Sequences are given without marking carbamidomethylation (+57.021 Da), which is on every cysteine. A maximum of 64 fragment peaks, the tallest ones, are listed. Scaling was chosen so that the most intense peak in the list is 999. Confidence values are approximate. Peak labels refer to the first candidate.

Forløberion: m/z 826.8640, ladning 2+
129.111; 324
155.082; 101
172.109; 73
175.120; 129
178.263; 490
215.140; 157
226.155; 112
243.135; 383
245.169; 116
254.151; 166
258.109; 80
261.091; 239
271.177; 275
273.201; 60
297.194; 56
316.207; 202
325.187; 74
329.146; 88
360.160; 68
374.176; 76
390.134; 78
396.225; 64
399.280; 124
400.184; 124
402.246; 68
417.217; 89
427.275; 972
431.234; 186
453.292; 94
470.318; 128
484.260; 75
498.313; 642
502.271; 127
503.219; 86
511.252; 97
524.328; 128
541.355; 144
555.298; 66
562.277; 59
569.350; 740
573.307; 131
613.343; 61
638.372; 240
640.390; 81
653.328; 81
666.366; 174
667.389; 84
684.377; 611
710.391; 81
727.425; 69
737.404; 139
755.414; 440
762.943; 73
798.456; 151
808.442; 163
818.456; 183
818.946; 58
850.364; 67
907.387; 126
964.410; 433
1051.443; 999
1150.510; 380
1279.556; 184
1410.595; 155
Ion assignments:
- 175.120: y1
- 402.246: y4
- 562.277: y5
- 850.364: y7
- 907.387: y8
- 964.410: y9
- 1051.443: y10
- 1150.510: y11
- 1279.556: y12
- 1410.595: y13
- 243.135: b2
- 374.176: b3
- 503.219: b4
- 215.140: a2
- 360.160: internal MEV
- 390.134: internal EME
Hits:
- IEMEVSGGCQCGAVR 0.99
Chemical formula: C64H109N21O24S3
Cleavages seen: 10 of 14
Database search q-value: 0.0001
Protein: Hypothetical conserved protein (RHE_PE00047, Q2K040)
Stretches of unproven order: I1-E2, C9-Q10, G12-V14

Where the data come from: Taxon: Rhizobium etli CFN 42. Comparative proteomics of Rhizobium etli CFN42 grown free-living for 6 h in ammonium-succinate minimal medium versus bacteroids isolated from Phaseolus vulgaris nodules at 18 days post-inoculation. Protein profiles were used to identify condition-specific isoenzymes and to infer transcriptional regulatory networks for each state. Conditions of this sample: strain: CFN42; material: free-living cells; setting: free-living culture; time: 6 h growth; medium: minimal medium with ammonium chloride and succinate. enzyme=trypsin. Which instrument and fragmentation? LTQ and HCD.